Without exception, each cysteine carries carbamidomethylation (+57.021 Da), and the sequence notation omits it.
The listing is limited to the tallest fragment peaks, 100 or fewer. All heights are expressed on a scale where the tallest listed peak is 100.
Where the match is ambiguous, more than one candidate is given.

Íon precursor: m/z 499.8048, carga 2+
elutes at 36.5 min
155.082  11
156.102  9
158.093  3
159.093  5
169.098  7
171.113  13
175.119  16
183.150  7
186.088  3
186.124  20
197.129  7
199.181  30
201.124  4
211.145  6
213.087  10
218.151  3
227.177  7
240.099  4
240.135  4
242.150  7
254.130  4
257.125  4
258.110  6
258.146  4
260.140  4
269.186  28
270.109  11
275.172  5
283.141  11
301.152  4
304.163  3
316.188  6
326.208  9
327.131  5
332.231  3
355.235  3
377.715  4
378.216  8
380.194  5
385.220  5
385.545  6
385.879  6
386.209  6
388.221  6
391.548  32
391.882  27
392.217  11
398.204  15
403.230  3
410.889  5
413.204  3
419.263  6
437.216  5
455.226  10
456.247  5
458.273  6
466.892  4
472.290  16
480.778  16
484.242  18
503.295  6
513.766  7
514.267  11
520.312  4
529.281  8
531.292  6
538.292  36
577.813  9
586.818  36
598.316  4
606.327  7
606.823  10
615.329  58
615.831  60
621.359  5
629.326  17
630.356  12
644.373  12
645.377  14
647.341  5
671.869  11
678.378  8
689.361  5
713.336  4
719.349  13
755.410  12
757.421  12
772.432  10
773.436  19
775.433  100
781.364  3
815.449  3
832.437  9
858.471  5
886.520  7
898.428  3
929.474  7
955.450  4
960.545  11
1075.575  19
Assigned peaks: -
Peptide matches: no confident match
Neutral mass: 997.595 Da

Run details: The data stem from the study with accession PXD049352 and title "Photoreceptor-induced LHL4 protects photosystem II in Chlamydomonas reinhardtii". This one is from Chlamydomonas reinhardtii. The protease used was trypsin. MS used: Orbitrap Exploris 480.